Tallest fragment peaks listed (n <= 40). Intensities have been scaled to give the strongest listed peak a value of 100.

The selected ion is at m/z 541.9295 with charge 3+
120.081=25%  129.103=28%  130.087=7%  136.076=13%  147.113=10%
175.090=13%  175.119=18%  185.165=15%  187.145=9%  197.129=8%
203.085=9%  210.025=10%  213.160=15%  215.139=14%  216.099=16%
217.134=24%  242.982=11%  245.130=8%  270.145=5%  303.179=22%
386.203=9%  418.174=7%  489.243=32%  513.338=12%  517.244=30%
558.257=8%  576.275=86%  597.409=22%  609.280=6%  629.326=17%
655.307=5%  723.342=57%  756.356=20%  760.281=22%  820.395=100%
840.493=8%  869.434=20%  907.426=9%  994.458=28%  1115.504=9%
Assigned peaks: y1 +R 175.119 | y2 +Q 303.179 | y4 +GE 489.243 | y5 +S 576.275 | y6 +F 723.342 | y7 +P 820.395 | y8 +S 907.426 | y9 +S 994.458 | b2 +MA 203.085 | b4 +TN 418.174 | b5 +V 517.244 | y5-18 558.257 | a2 175.090 | VL-28 internal 185.165 | VL internal 213.160 | TN internal 216.099 | PF-28 internal 217.134 | PF internal 245.130 | ATNV internal 386.203 | immonium F 120.081
ID: MATNVLSSPFSGEQR - 0.99
Mods: none | Formula: C68H110N20O24S | Calculated monoisotopic mass: 1622.7723 Da | Bond coverage: 11 of 14 | Observed mass: 1622.767 Da | Order taken from the database: M1-A2, T3-N4, G12-E13

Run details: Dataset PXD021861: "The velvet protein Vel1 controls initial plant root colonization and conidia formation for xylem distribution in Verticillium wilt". Species of origin: Verticillium dahliae JR2. Sample conditions: strain: JR2; material: mycelium; medium: potato dextrose medium; time: 72 h growth; extract: GFP-Trap affinity pull-down. The proteins underwent trypsin digestion. For these measurements the instrument was Q Exactive HF. Multiply charged fragments may be listed at their singly charged m/z, since the data were charge-deconvoluted.